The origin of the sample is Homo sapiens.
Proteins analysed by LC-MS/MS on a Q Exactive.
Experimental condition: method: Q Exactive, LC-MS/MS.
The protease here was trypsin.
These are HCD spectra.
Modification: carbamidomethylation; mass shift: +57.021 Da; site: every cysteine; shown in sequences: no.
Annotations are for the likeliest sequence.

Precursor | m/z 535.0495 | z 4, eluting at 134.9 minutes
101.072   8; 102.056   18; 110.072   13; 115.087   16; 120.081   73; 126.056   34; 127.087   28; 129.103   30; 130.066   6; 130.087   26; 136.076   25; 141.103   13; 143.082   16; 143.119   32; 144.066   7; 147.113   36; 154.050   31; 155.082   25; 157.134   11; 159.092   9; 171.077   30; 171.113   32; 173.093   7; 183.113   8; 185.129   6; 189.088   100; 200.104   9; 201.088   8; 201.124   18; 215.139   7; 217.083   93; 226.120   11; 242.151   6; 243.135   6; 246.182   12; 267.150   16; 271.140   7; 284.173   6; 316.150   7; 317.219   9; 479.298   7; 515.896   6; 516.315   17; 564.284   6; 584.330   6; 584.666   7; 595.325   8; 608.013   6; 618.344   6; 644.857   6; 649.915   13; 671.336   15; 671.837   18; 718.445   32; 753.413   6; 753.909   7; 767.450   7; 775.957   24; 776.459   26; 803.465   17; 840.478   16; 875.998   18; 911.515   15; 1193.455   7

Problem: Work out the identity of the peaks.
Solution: 101.07 = immonium Q; 102.06 = immonium E; 110.07 = immonium H; 115.09 = internal AA-CO; 129.10 = y1-H2O+; 130.09 = y1-NH3+; 143.08 = internal AA; 143.12 = internal VA-CO; 147.11 = y1+; 171.11 = internal VA; 173.09 = internal AE-CO; 183.11 = internal LS-H2O; 189.09 = a2+; 200.10 = internal AQ; 201.09 = internal AE; 201.12 = internal LS; 217.08 = b2+; 242.15 = internal VAA; 246.18 = y2+; 271.14 = internal AQA; 316.15 = b3+; 317.22 = y3+; 479.30 = y13+++; 516.32 = y5+; 584.33 = y16+++; 584.67 = y16+++ isotope; 608.01 = y17+++; 649.92 = y12++; 718.45 = y13++; 767.45 = y14-NH3++; 775.96 = y14++; 776.46 = y14++ isotope; 803.47 = y8+; 840.48 = y15++; 876.00 = y16++; 911.52 = y17++

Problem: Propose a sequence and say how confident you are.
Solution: SEVAAEN(+0.98)HLRLLSTVAQAVK, probability 0.99